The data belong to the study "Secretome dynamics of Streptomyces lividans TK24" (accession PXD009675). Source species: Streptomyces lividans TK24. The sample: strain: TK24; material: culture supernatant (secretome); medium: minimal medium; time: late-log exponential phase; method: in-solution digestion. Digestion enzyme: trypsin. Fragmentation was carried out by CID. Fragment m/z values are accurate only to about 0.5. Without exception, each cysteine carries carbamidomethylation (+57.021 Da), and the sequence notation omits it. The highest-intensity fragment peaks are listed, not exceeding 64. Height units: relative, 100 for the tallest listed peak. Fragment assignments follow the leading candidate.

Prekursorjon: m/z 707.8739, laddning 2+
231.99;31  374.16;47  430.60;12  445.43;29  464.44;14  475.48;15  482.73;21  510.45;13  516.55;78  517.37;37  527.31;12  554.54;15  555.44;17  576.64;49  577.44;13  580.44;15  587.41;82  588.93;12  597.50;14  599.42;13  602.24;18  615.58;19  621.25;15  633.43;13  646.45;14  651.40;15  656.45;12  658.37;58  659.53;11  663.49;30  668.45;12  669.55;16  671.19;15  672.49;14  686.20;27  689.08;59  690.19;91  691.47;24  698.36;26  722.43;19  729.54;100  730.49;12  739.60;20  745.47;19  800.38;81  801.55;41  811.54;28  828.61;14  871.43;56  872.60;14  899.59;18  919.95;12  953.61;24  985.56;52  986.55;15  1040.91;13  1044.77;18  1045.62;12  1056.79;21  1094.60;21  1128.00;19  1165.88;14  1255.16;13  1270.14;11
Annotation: 231.99 [y2 +GR], 374.16 [y4 +AA], 445.43 [y5 +A], 516.55 [y6 +A], 587.41 [y7 +A], 658.37 [y8 +A], 729.54 [y9 +A], 800.38 [y10 +A], 871.43 [y11 +A], 985.56 [y12 +N], 1056.79 [y13 +A], 686.20 [b8], 828.61 [b10 +AA], 899.59 [b11 +A], 527.31 [b6-NH3], 668.45 [b8-H2O], 1094.60 [b14-H2O], 659.53 [y8+i], 730.49 [y9+i], 801.55 [y10+i], 872.60 [y11+i], 986.55 [y12+i]
Top hit: SVTAANAAAAAAAAAGR
Probability: 99%
Other possibilities: none
Chemical formula: C57H99N21O21; Mass error: +0.6 ppm; Explained intensity: 49%; Protein: Secreted protein (SLIV_05455, A0ABN4DNC0); Residues: 336-352; Protein's organism: Streptomyces lividans; Measured neutral mass: 1413.733 Da